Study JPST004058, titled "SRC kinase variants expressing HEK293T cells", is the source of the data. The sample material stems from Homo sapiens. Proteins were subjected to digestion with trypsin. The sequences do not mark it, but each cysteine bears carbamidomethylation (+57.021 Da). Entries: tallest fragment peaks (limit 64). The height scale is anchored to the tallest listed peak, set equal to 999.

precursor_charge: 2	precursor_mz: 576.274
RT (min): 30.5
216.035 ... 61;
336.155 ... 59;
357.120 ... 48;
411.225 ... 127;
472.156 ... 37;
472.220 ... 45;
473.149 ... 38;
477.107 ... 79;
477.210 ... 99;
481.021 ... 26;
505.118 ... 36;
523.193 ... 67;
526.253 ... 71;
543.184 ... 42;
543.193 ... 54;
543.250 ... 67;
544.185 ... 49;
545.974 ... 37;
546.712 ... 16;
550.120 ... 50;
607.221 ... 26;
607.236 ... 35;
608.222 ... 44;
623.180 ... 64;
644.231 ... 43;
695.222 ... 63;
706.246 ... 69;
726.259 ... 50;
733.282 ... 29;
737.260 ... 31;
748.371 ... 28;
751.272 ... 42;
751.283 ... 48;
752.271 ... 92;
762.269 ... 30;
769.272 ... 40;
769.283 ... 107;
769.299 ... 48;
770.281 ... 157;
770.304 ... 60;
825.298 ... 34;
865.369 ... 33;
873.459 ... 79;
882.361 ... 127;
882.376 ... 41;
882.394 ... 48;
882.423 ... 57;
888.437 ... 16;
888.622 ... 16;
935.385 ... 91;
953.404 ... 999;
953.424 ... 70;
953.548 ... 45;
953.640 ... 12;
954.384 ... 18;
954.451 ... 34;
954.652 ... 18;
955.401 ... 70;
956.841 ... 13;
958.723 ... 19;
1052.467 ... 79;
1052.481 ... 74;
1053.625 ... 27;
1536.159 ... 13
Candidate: VVAIY(+79.97)DYTK, near certain, 99%
Molecular formula: C51H79N10O18P | Monoisotopic mass: 1150.5311 Da | Matched intensity: 45% | Bond coverage: 6 of 8 | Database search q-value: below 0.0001 | Order not fixed by the main ion series: Y7-K9
Matched peaks: 411.225 [y3], 526.253 [y4], 769.283 [y5], 882.361 [y6], 953.404 [y7], 477.210 [y7^2+], 1052.467 [y8], 751.272 [y5-H2O], 935.385 [y7-H2O], 357.120 [internal IY(+79.97)], 543.184 [internal AIY(+79.97)D], 623.180 [internal Y(+79.97)DYT]